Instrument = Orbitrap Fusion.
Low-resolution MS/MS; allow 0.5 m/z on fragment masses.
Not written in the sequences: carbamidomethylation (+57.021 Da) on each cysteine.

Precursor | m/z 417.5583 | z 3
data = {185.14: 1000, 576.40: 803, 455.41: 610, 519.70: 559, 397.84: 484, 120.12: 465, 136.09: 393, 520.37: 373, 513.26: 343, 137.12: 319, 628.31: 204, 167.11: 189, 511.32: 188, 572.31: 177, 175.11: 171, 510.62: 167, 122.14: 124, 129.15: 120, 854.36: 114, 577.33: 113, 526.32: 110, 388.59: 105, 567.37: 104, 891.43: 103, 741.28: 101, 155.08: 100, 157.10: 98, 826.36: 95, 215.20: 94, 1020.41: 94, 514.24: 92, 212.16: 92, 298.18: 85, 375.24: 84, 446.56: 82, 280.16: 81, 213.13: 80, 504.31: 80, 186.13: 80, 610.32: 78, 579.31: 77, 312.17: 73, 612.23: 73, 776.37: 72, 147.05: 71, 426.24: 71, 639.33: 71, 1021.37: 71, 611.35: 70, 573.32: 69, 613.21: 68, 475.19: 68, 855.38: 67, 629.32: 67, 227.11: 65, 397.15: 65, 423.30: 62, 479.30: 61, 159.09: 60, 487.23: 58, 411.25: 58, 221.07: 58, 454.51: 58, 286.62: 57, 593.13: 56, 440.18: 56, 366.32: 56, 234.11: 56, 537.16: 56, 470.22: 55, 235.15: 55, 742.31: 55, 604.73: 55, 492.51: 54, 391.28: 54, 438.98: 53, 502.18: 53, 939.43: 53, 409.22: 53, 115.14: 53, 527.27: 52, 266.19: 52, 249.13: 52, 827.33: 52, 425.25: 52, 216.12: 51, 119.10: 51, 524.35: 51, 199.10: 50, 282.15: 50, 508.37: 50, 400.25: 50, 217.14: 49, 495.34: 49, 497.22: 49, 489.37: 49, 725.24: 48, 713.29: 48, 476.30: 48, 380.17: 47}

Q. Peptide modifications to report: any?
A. Yes, it bears a heavy SILAC label on R5 and a heavy SILAC label on R10.

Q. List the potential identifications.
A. VIEDR[+10.0083]DSQLR[+10.0083] (confidence 99%)

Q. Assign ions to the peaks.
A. {"185.14": "y1", "298.18": "y2", "426.24": "y3", "513.26": "y4", "628.31": "y5", "397.84": "y6^2", "455.41": "y7^2", "519.70": "y8^2", "576.40": "y9^2", "167.11": "y1-18", "280.16": "y2-18", "891.43": "y7-18", "567.37": "y9-18^2", "514.24": "y4 13C", "629.32": "y5 13C"}